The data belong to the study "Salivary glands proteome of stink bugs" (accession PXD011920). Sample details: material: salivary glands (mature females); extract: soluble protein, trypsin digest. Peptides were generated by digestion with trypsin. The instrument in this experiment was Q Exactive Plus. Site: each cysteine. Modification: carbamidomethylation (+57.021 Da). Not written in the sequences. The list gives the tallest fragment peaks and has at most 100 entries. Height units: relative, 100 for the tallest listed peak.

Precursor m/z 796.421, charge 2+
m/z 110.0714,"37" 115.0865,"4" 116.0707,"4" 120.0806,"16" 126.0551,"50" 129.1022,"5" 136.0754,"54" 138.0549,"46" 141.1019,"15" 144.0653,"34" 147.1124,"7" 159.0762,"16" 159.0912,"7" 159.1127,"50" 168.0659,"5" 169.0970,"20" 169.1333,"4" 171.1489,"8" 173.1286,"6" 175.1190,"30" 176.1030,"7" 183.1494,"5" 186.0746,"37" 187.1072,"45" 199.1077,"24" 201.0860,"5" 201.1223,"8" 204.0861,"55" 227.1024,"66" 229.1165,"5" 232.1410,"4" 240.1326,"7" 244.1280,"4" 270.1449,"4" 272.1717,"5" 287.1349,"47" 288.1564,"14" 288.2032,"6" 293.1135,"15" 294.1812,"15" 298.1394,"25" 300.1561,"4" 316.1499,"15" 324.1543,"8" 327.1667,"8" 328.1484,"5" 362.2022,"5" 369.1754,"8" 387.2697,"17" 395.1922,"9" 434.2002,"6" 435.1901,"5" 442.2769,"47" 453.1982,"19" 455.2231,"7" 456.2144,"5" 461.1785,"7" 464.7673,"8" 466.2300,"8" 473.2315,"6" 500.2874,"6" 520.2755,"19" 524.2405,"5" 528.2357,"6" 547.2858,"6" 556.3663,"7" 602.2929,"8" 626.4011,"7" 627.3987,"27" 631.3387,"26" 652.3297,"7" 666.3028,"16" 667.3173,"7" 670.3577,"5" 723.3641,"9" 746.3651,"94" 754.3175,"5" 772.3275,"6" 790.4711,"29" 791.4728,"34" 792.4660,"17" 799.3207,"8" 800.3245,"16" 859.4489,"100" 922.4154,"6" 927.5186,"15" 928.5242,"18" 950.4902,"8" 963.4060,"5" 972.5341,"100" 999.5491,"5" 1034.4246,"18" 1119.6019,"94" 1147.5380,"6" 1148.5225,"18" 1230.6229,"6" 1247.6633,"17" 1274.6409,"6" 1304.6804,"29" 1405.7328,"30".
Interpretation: SVTGQFLIDEDVLR
Probability: 99%
Elemental formula: C70H114N18O24; Theoretical neutral mass: 1590.8253 Da; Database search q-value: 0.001; Residues whose order the peaks leave open: S1-V2, E10-D11
Interpreted peaks:
| m/z | ion |
|---|---|
| 120.0806 | Imm-F |
| 159.1127 | a2 |
| 169.0970 | b2-H2O |
| 175.1190 | y1 |
| 187.1072 | b2 |
| 270.1449 | b3-H2O |
| 287.1349 | int TGQ |
| 288.1564 | b3 |
| 288.2032 | y2 |
| 327.1667 | b4-H2O |
| 387.2697 | y3 |
| 434.2002 | int TGQF |
| 455.2231 | b5-H2O |
| 473.2315 | b5 |
| 602.2929 | b6-H2O |
| 631.3387 | y5 |
| 746.3651 | y6 |
| 859.4489 | y7 |
| 972.5341 | y8 |
| 1119.6019 | y9 |
| 1230.6229 | y10-NH3 |
| 1247.6633 | y10 |
| 1304.6804 | y11 |
| 1405.7328 | y12 |